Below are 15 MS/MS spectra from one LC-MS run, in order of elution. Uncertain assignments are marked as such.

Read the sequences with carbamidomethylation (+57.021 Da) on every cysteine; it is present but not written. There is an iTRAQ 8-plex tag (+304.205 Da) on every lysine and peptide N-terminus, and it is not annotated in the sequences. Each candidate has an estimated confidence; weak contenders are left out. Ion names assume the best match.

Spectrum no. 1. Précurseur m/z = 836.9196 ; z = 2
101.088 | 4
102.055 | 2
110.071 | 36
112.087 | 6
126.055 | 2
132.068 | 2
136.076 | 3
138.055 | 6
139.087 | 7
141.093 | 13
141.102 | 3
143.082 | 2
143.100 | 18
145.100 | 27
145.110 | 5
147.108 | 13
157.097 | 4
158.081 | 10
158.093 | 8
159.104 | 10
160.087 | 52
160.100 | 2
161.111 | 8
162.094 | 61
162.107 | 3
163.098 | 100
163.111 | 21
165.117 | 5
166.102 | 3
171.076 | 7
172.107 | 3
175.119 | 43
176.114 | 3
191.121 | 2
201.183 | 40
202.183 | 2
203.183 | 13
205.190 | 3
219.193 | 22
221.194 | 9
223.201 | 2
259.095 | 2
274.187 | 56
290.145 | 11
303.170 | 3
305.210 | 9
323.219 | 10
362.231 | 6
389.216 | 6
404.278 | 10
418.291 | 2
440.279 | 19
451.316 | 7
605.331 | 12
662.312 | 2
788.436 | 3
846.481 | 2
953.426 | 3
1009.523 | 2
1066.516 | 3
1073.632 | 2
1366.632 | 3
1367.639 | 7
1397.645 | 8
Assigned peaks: {"y1": 175.12, "y2": 274.19, "y3": 389.22, "y6": 662.31, "y9": 953.43, "y10": 1066.52, "b2": 605.33, "b5": 846.48, "b6": 1009.52, "b10": 1397.65, "y1-NH3": 158.09, "a1": 440.28, "immonium H": 110.07, "immonium R-NH3": 112.09, "immonium Y": 136.08, "whole tag": 305.21}
Ranking:
1. YHLGAYTGDDVR at M+2: high, 90%
PTMs: only the fixed ones
Theoretical neutral mass: 1669.8367 Da
Share of listed intensity explained: 28%
Bond coverage: 7 of 11
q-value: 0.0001
Residues the ladder does not order: Y1-H2, G4-A5, T7-D9

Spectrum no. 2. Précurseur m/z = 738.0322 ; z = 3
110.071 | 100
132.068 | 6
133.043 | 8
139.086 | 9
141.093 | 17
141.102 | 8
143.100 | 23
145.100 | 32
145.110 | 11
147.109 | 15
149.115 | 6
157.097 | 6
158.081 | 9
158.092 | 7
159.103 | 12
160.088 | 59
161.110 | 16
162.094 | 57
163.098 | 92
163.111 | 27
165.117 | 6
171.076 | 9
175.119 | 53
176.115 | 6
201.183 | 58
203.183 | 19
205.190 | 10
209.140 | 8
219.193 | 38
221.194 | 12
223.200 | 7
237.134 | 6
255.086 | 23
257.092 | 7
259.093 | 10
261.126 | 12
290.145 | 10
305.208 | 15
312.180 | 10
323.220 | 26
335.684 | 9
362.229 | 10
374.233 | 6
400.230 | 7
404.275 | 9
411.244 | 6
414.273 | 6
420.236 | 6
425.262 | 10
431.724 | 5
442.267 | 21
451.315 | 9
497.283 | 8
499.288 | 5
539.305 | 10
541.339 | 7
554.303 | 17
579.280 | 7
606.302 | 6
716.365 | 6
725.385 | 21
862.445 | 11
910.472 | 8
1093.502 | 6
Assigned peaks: {"y1": 175.12, "y2": 312.18, "y3": 411.24, "y4": 539.31, "y5": 725.39, "y6": 862.45, "y6^2+": 431.72, "y8": 1093.50, "b1": 442.27, "b2": 541.34, "y1-NH3": 158.09, "a1": 414.27, "p-CH4SO^3+": 716.37, "immonium H": 110.07, "immonium C(cam)": 133.04}
Ranking:
1. HVEM[Oxidation]TSLCAHWQVHR at M+1: very high, 99%
PTMs: oxidation on M4
Theoretical neutral mass: 2210.0780 Da
Share of listed intensity explained: 26%
Bond coverage: 9 of 14
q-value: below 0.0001
Protein: Collagen alpha-1(XIV) chain (COL14A1, Q05707)
Species: Homo sapiens
Residues the ladder does not order: E3-L7, C8-A9

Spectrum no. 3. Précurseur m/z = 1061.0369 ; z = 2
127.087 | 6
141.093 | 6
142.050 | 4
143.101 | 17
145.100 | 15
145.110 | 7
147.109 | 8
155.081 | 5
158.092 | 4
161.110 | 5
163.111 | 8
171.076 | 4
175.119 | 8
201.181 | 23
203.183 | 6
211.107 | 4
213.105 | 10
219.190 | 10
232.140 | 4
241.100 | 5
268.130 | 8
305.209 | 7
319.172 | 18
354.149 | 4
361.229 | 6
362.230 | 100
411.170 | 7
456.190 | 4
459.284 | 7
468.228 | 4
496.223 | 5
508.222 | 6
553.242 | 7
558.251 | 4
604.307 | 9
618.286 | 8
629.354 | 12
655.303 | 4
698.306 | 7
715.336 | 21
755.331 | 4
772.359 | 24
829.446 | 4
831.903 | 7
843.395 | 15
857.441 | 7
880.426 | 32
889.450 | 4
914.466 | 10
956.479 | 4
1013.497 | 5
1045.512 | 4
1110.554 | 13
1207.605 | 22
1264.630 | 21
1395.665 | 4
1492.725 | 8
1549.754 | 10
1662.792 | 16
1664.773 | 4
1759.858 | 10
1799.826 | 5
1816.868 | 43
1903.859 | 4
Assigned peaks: {"y1": 175.12, "y2": 232.14, "y3": 319.17, "y6": 618.29, "y7": 715.34, "y8": 772.36, "y9": 843.40, "y10": 956.48, "y11": 1013.50, "y12": 1110.55, "y13": 1207.61, "y13^2+": 604.31, "y14": 1264.63, "y15": 1395.67, "y16": 1492.73, "y17": 1549.75, "y18": 1662.79, "y18^2+": 831.90, "y19": 1759.86, "y19^2+": 880.43, "b1": 362.23, "b2": 459.28, "b4": 629.35, "b6": 857.44, "b7": 914.47, "y1-NH3": 158.09, "y7-NH3": 698.31, "y8-NH3": 755.33, "GP-CO internal": 127.09, "GP internal": 155.08, "P[Oxidation]G internal": 171.08, "PP[Oxidation] internal": 211.11, "PP[Oxidation]G internal": 268.13, "P[Oxidation]GPMG internal": 456.19, "PP[Oxidation]GPM internal": 496.22, "PP[Oxidation]GPMG internal": 553.24}
Ranking:
1. GPP[Oxidation]GPMGPPGLAGPP[Oxidation]GESGR: moderate, 75%

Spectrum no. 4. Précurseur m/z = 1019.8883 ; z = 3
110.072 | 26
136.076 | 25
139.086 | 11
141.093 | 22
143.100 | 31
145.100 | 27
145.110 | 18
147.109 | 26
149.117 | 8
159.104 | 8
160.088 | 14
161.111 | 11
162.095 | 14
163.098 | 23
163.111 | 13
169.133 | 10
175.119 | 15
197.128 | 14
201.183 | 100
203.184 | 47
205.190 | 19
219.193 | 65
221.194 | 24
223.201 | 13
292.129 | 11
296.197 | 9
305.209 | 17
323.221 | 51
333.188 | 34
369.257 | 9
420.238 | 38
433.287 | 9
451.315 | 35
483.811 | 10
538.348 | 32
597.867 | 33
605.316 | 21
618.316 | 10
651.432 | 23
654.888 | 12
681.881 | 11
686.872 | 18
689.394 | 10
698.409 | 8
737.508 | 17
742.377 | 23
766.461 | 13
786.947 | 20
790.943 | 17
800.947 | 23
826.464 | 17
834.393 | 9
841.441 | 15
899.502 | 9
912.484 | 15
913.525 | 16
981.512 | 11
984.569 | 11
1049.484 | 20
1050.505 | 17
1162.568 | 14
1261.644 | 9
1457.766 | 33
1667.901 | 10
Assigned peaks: {"y1": 451.32, "y2": 538.35, "y3": 651.43, "y4": 766.46, "y5": 913.53, "y6": 984.57, "b1": 737.51, "b1^2+": 369.26, "b2^2+": 433.29, "b3^2+": 483.81, "b5^2+": 597.87, "b6^2+": 654.89, "b7^2+": 698.41, "b9^2+": 790.94, "b10^2+": 826.46, "y10-H2O": 1457.77, "b7-H2O^2+": 689.39, "GAY internal": 292.13, "immonium Y": 136.08, "whole tag": 305.21}
Ranking:
1. KQTIDNSQGAYQEAFDISK at M+2: very high, 98%
PTMs: only the fixed ones
Theoretical neutral mass: 3054.6390 Da
Share of listed intensity explained: 27%
Bond coverage: 14 of 18
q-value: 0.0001
Protein: 14-3-3 protein theta (YWHAQ, P27348)
Species: Homo sapiens
Residues the ladder does not order: I4-D5, Q8-G9, Y11-E13

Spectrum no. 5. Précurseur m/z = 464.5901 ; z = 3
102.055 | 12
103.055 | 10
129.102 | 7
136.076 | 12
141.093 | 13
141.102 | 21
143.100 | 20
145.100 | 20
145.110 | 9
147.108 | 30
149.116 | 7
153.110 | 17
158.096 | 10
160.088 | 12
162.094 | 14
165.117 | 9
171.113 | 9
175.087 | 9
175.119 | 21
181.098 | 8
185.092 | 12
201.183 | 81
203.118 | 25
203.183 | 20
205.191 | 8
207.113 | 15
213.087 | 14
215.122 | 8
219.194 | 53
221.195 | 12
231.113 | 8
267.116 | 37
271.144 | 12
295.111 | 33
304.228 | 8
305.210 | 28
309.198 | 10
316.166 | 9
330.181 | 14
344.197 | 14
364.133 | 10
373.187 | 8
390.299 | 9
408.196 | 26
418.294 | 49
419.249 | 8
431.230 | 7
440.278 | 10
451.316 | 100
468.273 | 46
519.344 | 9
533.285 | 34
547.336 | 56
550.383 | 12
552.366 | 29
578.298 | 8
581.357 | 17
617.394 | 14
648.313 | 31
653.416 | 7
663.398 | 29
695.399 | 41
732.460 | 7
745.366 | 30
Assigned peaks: {"y1": 175.12, "y4": 533.29, "y5": 648.31, "y6": 745.37, "y6^2+": 373.19, "b1": 418.29, "b2": 547.34, "a1": 390.30, "a2": 519.34, "immonium E": 102.06, "whole tag": 305.21}
Ranking:
1. LEVPDMNIR at M+1: very high, 99%
PTMs: only the fixed ones
Theoretical neutral mass: 1389.7593 Da
Share of listed intensity explained: 22%
Bond coverage: 6 of 8
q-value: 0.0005
Protein: Neuroblast differentiation-associated protein AHNAK (AHNAK, Q09666)
Species: Homo sapiens
Residues the ladder does not order: M6-I8

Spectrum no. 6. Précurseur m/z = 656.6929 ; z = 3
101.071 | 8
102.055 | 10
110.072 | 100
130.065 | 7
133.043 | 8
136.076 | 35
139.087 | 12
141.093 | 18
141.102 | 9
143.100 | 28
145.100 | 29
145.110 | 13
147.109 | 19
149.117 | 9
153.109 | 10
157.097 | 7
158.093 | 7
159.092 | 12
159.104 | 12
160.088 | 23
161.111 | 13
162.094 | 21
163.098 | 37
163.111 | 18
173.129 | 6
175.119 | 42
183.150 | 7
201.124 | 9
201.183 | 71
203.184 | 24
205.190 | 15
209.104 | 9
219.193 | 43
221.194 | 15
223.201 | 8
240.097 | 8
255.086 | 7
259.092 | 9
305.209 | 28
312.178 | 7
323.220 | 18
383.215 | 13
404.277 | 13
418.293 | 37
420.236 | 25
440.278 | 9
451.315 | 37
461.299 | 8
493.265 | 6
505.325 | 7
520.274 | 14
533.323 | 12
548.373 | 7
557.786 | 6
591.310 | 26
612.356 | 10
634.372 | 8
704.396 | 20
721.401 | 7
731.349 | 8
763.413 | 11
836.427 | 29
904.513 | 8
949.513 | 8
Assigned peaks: {"y1": 175.12, "y2": 312.18, "y3": 383.22, "y4": 520.27, "y5": 591.31, "y6": 704.40, "y8": 904.51, "b1": 418.29, "b2": 505.33, "b4": 721.40, "b5": 836.43, "b6": 949.51, "y1-NH3": 158.09, "immonium H": 110.07}
Ranking:
1. LSTDDLNSLIAHAHR at M+1: very high, 99%
PTMs: only the fixed ones
Theoretical neutral mass: 1966.0539 Da
Share of listed intensity explained: 29%
Bond coverage: 12 of 14
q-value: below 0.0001
Protein: MICOS complex subunit MIC60 (IMMT, Q16891)
Species: Homo sapiens
Residues the ladder does not order: T3-D4, S8-L9

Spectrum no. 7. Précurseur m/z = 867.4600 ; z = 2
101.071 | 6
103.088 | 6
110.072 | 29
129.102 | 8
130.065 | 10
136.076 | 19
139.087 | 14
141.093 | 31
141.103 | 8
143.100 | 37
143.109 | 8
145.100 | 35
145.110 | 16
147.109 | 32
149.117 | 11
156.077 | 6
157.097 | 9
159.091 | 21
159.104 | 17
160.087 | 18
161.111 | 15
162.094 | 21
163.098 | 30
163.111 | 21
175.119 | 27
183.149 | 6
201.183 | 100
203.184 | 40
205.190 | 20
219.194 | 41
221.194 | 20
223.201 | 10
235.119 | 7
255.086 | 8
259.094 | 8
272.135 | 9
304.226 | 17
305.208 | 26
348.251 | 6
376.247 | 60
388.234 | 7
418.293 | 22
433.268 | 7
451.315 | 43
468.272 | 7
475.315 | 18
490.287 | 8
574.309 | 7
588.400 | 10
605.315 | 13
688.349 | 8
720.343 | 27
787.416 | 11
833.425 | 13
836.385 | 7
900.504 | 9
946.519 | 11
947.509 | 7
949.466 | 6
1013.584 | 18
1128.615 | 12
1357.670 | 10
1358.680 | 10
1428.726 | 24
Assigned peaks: {"y1": 175.12, "y3": 388.23, "y4": 574.31, "y5": 688.35, "y6": 787.42, "y7": 900.50, "y8": 1013.58, "y9": 1128.62, "y11": 1357.67, "b1": 376.25, "b2": 490.29, "b3": 605.32, "b4": 720.34, "b5": 833.43, "b6": 946.52, "y2-NH3": 272.14, "a1": 348.25, "immonium W": 159.09, "y11 isotope": 1358.68}
Ranking:
1. ANDDIIVNWVNR at M+1: high, 90%
PTMs: only the fixed ones
Theoretical neutral mass: 1731.9211 Da
Share of listed intensity explained: 25%
Bond coverage: 10 of 11
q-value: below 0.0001
Protein: Plastin-3 (PLS3, P13797)
Species: Homo sapiens
Residues the ladder does not order: V10-N11

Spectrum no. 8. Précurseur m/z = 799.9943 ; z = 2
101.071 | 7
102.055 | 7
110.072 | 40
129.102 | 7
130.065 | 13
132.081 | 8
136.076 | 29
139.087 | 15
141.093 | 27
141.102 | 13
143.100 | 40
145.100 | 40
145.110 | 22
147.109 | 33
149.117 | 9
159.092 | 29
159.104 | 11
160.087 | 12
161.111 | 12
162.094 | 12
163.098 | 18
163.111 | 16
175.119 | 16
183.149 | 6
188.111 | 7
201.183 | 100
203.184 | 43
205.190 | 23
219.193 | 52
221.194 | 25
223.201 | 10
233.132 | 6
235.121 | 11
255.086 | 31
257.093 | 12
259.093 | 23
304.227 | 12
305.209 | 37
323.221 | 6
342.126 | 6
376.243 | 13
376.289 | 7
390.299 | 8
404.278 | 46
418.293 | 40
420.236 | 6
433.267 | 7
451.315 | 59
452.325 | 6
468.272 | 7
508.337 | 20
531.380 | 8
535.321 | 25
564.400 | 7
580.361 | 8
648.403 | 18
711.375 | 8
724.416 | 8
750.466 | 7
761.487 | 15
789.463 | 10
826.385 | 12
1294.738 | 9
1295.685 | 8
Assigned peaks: {"y1": 451.32, "y2": 508.34, "y4": 724.42, "b1": 404.28, "b2": 535.32, "b3": 648.40, "b4": 761.49, "a1": 376.29, "whole tag": 305.21}
Ranking:
1. VMILITDGK at M+1: very high, 99%
PTMs: only the fixed ones
Theoretical neutral mass: 1596.9734 Da
Share of listed intensity explained: 19%
Bond coverage: 7 of 8
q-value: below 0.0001
Protein: Collagen alpha-1(XII) chain (COL12A1, Q99715)
Species: Homo sapiens
Residues the ladder does not order: T6-D7

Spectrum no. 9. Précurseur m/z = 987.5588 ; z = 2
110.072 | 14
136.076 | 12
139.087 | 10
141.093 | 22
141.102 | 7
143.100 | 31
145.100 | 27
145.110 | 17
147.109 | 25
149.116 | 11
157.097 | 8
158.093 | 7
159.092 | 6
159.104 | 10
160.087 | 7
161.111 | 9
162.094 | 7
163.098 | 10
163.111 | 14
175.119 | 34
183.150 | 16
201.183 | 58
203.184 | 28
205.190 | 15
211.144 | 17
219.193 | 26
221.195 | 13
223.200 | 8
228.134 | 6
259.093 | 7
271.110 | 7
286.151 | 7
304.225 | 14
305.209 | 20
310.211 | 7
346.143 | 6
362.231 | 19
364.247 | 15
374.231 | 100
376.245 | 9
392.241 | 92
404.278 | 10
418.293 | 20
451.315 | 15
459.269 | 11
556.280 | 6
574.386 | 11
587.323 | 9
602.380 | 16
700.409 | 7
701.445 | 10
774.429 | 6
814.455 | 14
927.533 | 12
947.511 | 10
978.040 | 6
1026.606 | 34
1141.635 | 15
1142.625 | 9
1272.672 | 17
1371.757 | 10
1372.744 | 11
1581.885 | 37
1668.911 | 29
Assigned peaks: {"y1": 175.12, "y4": 459.27, "y5": 587.32, "y6": 700.41, "y7": 814.46, "y8": 927.53, "y9": 1026.61, "y10": 1141.64, "y11": 1272.67, "y12": 1371.76, "y14": 1581.89, "b1": 392.24, "b3": 602.38, "b4": 701.45, "b6": 947.51, "y1-NH3": 158.09, "y2-NH3": 286.15, "a1": 364.25, "a3": 574.39, "p-H2O^2+": 978.04, "PLV internal": 310.21, "VMD internal": 346.14, "PLVMD internal": 556.28}
Ranking:
1. SPLVMDVLNIQGVQR at M+1: very high, 99%
PTMs: only the fixed ones
Theoretical neutral mass: 1972.1082 Da
Share of listed intensity explained: 36%
Bond coverage: 11 of 14
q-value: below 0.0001
Protein: Cytoplasmic dynein 1 heavy chain 1 (DYNC1H1, Q14204)
Species: Homo sapiens
Residues the ladder does not order: P2-L3, G12-Q14

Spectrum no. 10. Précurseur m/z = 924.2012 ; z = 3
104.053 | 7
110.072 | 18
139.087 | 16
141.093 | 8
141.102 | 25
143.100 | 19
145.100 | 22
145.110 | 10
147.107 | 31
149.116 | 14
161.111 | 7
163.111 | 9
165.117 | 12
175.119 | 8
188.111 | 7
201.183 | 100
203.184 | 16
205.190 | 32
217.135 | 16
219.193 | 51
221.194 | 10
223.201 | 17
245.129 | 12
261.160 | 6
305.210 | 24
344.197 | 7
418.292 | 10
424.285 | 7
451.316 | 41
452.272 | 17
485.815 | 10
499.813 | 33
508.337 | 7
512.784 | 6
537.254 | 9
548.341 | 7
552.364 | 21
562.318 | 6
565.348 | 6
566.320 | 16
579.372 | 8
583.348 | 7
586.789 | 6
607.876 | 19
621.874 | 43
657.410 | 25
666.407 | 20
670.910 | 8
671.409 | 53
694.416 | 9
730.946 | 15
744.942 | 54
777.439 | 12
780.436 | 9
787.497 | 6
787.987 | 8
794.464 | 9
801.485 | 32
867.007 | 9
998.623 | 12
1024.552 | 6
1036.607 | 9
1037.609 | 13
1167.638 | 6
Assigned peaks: {"y1": 451.32, "y2": 552.36, "y3": 666.41, "y4": 794.46, "y7": 1167.64, "b2": 566.32, "b3": 998.62, "b3^2+": 499.81, "b4^2+": 548.34, "b5^2+": 621.87, "b6^2+": 671.41, "b7^2+": 744.94, "b8^2+": 801.49, "b9^2+": 867.01, "y4-NH3": 777.44, "a1": 424.29, "PFV internal": 344.20, "immonium M": 104.05, "whole tag": 305.21}
Ranking:
1. FNKPFVFLMIEQNTK at M+2: very high, 99%
PTMs: only the fixed ones
Theoretical neutral mass: 2767.5863 Da
Share of listed intensity explained: 38%
Bond coverage: 12 of 14
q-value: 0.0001
Protein: Alpha-1-antitrypsin (SERPINA1, P01009)
Species: Homo sapiens
Residues the ladder does not order: F1-N2, I10-E11

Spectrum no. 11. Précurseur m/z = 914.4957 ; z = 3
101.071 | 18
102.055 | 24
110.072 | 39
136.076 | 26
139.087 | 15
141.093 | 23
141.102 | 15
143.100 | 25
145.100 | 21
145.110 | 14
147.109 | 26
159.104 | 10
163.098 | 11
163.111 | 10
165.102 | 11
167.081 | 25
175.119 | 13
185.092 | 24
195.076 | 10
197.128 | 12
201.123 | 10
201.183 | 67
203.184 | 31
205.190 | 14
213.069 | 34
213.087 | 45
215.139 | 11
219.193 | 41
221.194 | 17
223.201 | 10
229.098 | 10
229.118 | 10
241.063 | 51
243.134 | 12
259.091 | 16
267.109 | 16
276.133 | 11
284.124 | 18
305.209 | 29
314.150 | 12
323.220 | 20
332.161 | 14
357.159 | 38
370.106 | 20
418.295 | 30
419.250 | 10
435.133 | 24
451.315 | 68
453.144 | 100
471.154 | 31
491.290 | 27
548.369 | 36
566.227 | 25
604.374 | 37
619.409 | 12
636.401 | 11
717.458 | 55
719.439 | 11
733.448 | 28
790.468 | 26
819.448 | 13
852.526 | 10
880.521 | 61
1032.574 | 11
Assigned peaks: {"y1": 451.32, "y3": 636.40, "y4": 733.45, "y5": 790.47, "y8": 1032.57, "b1": 491.29, "b2": 604.37, "b3": 717.46, "b4": 880.52, "a4": 852.53, "PMQ internal": 357.16, "immonium Q": 101.07, "immonium E": 102.06, "immonium Y": 136.08, "whole tag": 305.21}
Ranking:
1. WLLYPMQVELEGGQGPGQK at M+3: high, 90%
2. WLLYPMQ[Deamidated]VELEGGQGPGQK at M+2: very low, 5%
PTMs: only the fixed ones
Theoretical neutral mass: 2737.4723 Da
Share of listed intensity explained: 30%
Bond coverage: 9 of 18
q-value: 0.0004
Protein: Integrin alpha-7 (ITGA7, Q13683)
Species: Homo sapiens
Residues the ladder does not order: P5-E11, G12-Q14, G17-Q18

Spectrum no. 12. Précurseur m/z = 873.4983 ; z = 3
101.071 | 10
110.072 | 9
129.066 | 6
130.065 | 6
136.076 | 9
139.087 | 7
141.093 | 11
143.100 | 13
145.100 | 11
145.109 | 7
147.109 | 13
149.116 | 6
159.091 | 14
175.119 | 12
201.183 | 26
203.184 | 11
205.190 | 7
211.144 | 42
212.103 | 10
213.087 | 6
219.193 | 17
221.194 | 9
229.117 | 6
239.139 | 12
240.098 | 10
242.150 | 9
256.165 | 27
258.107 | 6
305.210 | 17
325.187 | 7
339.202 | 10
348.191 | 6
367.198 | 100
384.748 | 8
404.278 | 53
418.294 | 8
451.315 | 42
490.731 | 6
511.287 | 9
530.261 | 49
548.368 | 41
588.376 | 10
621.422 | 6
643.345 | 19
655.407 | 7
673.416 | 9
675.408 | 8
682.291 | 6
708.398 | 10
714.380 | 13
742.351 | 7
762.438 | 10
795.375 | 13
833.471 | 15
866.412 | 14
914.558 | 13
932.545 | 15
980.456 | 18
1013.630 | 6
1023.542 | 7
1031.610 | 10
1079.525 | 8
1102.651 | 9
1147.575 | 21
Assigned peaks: {"y1": 175.12, "y9": 1147.58, "b1": 404.28, "b4": 673.42, "b6": 914.56, "b7": 1013.63, "b4-H2O": 655.41, "immonium Q": 101.07, "immonium Y": 136.08, "whole tag": 305.21}
Ranking:
1. VPATLQVLQTLPEENYQVLR at M+3: moderate, 75%

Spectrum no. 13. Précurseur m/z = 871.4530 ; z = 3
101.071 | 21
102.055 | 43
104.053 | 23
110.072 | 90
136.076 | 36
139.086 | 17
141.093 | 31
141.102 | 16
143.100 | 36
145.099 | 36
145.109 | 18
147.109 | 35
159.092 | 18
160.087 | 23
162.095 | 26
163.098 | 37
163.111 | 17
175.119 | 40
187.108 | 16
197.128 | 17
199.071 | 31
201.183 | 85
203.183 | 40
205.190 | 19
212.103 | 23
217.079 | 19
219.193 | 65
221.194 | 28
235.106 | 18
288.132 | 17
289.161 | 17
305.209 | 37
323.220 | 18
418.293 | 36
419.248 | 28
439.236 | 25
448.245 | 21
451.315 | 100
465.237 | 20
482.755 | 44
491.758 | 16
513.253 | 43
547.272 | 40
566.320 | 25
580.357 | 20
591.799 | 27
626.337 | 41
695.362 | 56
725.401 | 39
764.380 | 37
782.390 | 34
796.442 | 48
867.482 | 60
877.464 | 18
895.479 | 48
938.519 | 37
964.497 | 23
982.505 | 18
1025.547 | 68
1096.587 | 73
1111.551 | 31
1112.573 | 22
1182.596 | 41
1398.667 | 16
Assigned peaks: {"y1": 175.12, "y2": 289.16, "y4": 513.25, "y5": 626.34, "y6": 725.40, "y7": 796.44, "y8": 867.48, "y9": 938.52, "y10": 1025.55, "y11": 1096.59, "b1": 419.25, "b2": 566.32, "b3": 695.36, "b4": 782.39, "b5": 895.48, "b6": 982.51, "b7": 1111.55, "b8": 1182.60, "b4-H2O": 764.38, "b5-H2O": 877.46, "b6-H2O": 964.50, "b10-H2O": 1398.67, "SV internal": 187.11, "FS internal": 235.11, "immonium E": 102.06, "immonium H": 110.07}
Ranking:
1. NFESLSEAFSVASAAAVLSHNR at M+1: very high, 99%
PTMs: only the fixed ones
Theoretical neutral mass: 2610.3345 Da
Share of listed intensity explained: 46%
Bond coverage: 18 of 21
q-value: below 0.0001
Protein: Dolichyl-diphosphooligosaccharide--protein glycosyltransferase subunit 2 (RPN2, P04844)
Species: Homo sapiens
Residues the ladder does not order: F9-V11, S19-H20

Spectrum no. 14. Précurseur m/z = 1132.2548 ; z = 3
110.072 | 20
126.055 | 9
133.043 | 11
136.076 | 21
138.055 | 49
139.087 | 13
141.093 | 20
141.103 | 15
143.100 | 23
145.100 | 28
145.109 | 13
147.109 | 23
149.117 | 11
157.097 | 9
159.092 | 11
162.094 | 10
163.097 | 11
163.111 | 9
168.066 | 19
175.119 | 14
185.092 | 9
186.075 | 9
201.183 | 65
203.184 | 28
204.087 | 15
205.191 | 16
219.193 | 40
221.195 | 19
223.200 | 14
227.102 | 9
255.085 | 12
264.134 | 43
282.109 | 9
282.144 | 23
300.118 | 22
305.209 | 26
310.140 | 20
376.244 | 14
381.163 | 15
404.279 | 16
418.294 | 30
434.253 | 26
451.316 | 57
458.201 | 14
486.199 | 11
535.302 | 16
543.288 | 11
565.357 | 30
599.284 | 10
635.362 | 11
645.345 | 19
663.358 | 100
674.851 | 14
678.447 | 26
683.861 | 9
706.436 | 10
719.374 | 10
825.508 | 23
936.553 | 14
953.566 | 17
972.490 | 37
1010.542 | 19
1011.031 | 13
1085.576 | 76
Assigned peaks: {"y1": 451.32, "y2": 565.36, "y3": 678.45, "y4": 825.51, "y5": 953.57, "b1": 434.25, "b2": 535.30, "b3": 663.36, "b6": 972.49, "b7": 1085.58, "b3-H2O": 645.35, "a3": 635.36, "PSD-H2O internal": 282.11, "PSD internal": 300.12, "PPD internal": 310.14, "PSDW internal": 486.20, "PSDWI internal": 599.28, "immonium C(cam)": 133.04, "immonium W": 159.09, "whole tag": 305.21}
Ranking:
1. ETQPPDLPTTALGGCPSDWIQFLNK at M+1: high, 90%
PTMs: only the fixed ones
Theoretical neutral mass: 3392.7536 Da
Share of listed intensity explained: 41%
Bond coverage: 10 of 24
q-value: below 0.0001
Protein: C-type mannose receptor 2 (MRC2, Q9UBG0)
Species: Homo sapiens
Residues the ladder does not order: P4-D6, P8-I20

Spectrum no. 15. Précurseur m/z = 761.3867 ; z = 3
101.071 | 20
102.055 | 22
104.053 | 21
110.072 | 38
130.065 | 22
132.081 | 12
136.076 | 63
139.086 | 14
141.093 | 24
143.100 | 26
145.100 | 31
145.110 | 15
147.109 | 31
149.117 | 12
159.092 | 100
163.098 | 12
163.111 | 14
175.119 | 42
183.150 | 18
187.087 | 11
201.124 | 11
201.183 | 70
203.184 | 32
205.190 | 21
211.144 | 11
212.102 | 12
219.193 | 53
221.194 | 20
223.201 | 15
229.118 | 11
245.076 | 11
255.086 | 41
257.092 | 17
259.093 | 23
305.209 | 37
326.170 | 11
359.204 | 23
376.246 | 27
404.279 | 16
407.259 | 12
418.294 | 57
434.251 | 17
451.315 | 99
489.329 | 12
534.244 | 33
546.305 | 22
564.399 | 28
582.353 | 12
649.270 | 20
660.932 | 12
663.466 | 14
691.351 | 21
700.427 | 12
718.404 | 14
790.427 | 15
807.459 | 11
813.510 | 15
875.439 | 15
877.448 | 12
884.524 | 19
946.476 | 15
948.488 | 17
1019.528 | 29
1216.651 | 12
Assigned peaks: {"y1": 175.12, "y5": 534.24, "y6": 649.27, "y8": 875.44, "y9": 946.48, "b1": 434.25, "b3": 691.35, "b4": 790.43, "b5": 877.45, "b6": 948.49, "b7": 1019.53, "immonium Q": 101.07, "immonium E": 102.06, "immonium W": 159.09, "whole tag": 305.21}
Ranking:
1. EQEVSAAWQALLDACAGR at M+3: very high, 99%
PTMs: only the fixed ones
Theoretical neutral mass: 2278.1319 Da
Share of listed intensity explained: 27%
Bond coverage: 11 of 17
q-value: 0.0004
Protein: Spectrin beta chain, erythrocytic (SPTB, P11277)
Species: Homo sapiens
Residues the ladder does not order: Q2-E3, W8-Q9, A14-G17

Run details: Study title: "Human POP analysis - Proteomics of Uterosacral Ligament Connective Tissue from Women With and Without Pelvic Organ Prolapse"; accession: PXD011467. This one is from Homo sapiens. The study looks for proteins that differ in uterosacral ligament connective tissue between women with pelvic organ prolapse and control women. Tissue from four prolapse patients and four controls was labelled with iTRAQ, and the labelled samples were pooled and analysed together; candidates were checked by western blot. Tissue ground in liquid nitrogen, extracted in SDS/DTT/Tris buffer at 95 °C with sonication, tryptic digestion, iTRAQ labelling, LC-MS/MS on a Q Exactive. The sample: material: uterosacral ligament connective tissue. Enzyme: trypsin. Acquisition was done on Q Exactive.